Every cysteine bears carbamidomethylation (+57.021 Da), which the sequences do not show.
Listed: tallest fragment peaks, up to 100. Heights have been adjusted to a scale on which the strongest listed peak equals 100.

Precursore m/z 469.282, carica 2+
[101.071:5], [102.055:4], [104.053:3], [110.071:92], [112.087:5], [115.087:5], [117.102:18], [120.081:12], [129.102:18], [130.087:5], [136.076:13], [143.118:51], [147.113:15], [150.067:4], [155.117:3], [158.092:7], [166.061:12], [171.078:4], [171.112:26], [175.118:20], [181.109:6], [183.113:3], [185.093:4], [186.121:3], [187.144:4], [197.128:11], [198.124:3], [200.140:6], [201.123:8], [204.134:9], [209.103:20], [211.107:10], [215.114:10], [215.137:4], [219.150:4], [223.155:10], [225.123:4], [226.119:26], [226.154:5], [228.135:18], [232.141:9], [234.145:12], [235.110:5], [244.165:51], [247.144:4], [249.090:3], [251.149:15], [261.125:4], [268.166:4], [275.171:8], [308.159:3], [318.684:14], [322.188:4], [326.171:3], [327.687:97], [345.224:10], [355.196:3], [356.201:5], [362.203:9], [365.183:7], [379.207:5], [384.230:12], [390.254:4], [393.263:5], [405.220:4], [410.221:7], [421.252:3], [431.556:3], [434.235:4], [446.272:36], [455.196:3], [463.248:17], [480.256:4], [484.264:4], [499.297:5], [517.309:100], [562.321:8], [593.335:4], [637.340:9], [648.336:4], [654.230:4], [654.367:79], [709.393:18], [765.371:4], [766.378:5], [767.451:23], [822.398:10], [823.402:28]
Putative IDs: {"GIIHATIGR": "confident"}
Modified residues: none | Calculated mass: 936.5505 Da | Matched intensity: 59%
Ion assignments:
- 517.31: y5
- 327.69: y6++
- 110.07: immonium H
- 654.37: y6
- 143.12: a2
- 446.27: y4
- 171.11: b2
- 767.45: y7
- 175.12: y1
- 209.10: internal-HA
- 251.15: internal-IH
- 318.68: y6-H2O++
- 384.23: y7++
- 197.13: internal-TI-H2O
- 215.11: y2-NH3
- 223.16: internal-IH-CO
- 345.22: y3
- 232.14: y2
- 637.34: y6-NH3
- 158.09: y1-NH3
- 181.11: internal-HA-CO
- 112.09: immonium R-NH3
- 393.26: a4
- 499.30: y5-H2O
- 322.19: internal-IHA
- 187.14: internal-TI-CO
- 593.34: b6
- 215.14: internal-TI
- 421.25: b4

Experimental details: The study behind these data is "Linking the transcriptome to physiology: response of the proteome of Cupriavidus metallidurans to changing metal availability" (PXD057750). Organism(s): Cupriavidus metallidurans CH34. Sample details: medium: Tris-buffered mineral salt medium with sodium gluconate. The digesting enzyme was trypsin. Setup: Orbitrap Exploris 480, HCD.